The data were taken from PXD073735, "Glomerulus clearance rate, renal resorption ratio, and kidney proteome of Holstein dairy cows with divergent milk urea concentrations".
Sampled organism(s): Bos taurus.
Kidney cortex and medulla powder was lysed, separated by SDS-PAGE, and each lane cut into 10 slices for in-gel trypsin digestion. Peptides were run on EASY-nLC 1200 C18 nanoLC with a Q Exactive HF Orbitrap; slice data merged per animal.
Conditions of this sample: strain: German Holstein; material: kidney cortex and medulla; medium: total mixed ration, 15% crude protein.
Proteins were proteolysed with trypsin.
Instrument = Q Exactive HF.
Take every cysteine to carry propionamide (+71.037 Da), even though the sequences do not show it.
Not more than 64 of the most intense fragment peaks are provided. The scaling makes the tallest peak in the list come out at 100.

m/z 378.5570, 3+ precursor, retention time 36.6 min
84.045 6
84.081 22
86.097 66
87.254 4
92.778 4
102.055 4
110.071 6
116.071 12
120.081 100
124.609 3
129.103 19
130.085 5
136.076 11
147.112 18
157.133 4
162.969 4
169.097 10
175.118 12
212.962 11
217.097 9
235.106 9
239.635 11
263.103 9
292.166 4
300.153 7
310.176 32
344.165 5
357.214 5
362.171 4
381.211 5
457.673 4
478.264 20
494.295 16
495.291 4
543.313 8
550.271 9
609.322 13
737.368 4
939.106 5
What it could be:
1. IKDSVLPAYK	0.99
Elemental formula: C53H88N12O15
Bond coverage: 6 of 9
Measured neutral mass: 1132.649 Da
Fragment matches:
m/z 86.097: imm(L/I)
m/z 310.176: y2
m/z 84.081: imm(K-NH3)
m/z 478.264: y4
m/z 129.103: y1-H2O
m/z 147.112: y1
m/z 136.076: imm(Y)
m/z 239.635: y4^2
m/z 543.313: b5
m/z 130.085: y1-NH3
m/z 381.211: y3
m/z 357.214: b3
m/z 292.166: y2-H2O